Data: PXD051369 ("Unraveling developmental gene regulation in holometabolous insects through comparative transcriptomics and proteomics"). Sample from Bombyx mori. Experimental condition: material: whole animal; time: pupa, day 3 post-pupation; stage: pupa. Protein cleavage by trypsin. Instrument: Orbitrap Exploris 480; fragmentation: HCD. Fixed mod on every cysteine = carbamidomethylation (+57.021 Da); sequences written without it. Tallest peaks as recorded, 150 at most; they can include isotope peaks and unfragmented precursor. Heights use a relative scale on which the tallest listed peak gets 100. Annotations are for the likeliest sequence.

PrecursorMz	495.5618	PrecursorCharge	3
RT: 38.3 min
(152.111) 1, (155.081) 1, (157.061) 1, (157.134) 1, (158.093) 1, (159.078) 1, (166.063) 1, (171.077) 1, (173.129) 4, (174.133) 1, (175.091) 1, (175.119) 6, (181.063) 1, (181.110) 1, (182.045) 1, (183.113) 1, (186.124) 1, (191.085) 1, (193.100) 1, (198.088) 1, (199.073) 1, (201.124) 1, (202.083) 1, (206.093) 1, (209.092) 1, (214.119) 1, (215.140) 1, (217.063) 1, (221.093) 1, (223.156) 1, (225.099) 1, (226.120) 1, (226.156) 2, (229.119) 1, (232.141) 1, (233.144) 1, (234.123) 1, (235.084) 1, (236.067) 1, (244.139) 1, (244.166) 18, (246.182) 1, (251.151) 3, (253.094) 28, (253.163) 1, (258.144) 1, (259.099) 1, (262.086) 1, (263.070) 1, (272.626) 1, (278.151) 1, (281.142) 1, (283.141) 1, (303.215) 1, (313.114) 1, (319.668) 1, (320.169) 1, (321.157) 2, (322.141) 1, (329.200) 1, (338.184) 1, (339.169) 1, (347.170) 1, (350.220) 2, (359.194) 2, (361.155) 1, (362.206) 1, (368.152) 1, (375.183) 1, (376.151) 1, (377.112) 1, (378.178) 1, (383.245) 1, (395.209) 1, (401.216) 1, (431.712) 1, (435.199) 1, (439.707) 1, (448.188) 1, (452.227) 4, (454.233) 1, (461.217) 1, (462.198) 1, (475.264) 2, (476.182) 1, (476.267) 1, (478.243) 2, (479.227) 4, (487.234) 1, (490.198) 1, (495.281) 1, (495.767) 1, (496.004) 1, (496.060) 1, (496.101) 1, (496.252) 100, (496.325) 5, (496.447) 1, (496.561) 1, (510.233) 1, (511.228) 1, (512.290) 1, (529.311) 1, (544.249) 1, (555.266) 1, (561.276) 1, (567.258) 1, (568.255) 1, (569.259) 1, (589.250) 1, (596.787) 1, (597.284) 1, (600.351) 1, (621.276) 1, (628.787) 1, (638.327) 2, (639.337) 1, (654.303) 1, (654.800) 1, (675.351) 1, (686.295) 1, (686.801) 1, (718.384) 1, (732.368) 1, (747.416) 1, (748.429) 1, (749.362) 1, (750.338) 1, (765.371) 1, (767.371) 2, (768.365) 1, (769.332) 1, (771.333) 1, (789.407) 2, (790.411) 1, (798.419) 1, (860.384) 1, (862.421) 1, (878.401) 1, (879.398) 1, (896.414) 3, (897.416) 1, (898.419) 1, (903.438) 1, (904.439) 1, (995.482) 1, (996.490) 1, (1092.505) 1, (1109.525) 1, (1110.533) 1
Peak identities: y2 = 303.215, y2 2+ = 152.111, y4 = 475.264, y5 = 638.327, y5 2+ = 319.668, y6 = 767.371, y7 = 896.414, y8 = 995.482, y9 = 1109.525, y9 2+ = 555.266, y10 2+ = 628.787, y11 2+ = 686.295, b2 = 229.119, b3 = 376.151, b4 = 490.198, y3-NH3 = 401.216, y6-H2O = 749.362, y6-NH3 = 750.338, y6-H2O 2+ = 375.183, y7-H2O = 878.401, y7-H2O 2+ = 439.707, y9-NH3 = 1092.505, y10-CH4SO 2+ = 596.787, y11-CH4SO 2+ = 654.303, a2 = 201.124, y5 2+ iso1 = 320.169, y4 iso1 = 476.267, y10-CH4SO 2+ iso1 = 597.284, y5 iso1 = 639.337, y11-CH4SO 2+ iso1 = 654.800, y11 2+ iso1 = 686.801, y7-H2O iso1 = 879.398, y7 iso1 = 897.416, y7 iso2 = 898.419, y8 iso1 = 996.490, y9 iso1 = 1110.533
Best candidate: LDM[+15.9949]NVEEYGDRK, fairly confident, 90%
Calculated monoisotopic mass: 1483.6613 Da | Precursor error: +1.5 ppm | Bond coverage: 9 of 11 | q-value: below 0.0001